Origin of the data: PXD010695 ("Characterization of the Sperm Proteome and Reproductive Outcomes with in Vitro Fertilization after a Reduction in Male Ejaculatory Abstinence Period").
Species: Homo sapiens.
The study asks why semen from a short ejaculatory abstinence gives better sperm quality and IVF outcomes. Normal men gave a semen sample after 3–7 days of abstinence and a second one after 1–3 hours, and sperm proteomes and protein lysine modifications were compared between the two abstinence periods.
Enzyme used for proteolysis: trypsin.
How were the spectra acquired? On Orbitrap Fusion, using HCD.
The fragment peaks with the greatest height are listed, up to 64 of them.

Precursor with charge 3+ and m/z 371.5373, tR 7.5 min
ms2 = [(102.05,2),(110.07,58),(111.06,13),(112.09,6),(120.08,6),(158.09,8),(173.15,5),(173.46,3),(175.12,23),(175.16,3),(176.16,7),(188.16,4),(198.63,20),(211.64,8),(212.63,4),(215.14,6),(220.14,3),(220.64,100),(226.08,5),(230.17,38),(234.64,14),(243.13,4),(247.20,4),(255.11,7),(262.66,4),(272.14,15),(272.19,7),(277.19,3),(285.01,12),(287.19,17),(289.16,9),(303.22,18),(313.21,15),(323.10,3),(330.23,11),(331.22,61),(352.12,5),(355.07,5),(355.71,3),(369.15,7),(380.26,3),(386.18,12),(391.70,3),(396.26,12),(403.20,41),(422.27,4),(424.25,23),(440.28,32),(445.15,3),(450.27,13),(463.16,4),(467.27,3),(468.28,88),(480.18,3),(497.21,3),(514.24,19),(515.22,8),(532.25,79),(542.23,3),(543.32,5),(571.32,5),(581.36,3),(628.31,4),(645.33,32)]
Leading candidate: [TMT6plex]-THLENNR (almost certain)
Chemical formula: C43[13C]4H78N15[15N]O15 | Error: -3.3 ppm | Intensity explained: 63% | Backbone bonds with an ion: 6 of 6 | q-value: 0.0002 | Protein's organism: Homo sapiens
Peaks accounted for: 175.12 (y1 +R), 289.16 (y2 +N), 403.20 (y3 +N), 532.25 (y4 +E), 645.33 (y5 +L), 391.70 (y6(2+) +H), 331.22 (b1 +[TMT6plex]-T), 468.28 (b2 +H), 234.64 (b2(2+)), 581.36 (b3 +L), 355.71 (b4(2+) +E), 158.09 (y1-17), 272.14 (y2-17), 386.18 (y3-17), 514.24 (y4-18), 515.22 (y4-17), 628.31 (y5-17), 450.27 (b2-18), 303.22 (a1), 440.28 (a2), 215.14 (int(LE-28)), 243.13 (int(LE)), 102.05 (Imm-E), 110.07 (Imm-H), 112.09 (Imm-R-17), 230.17 (intact tag)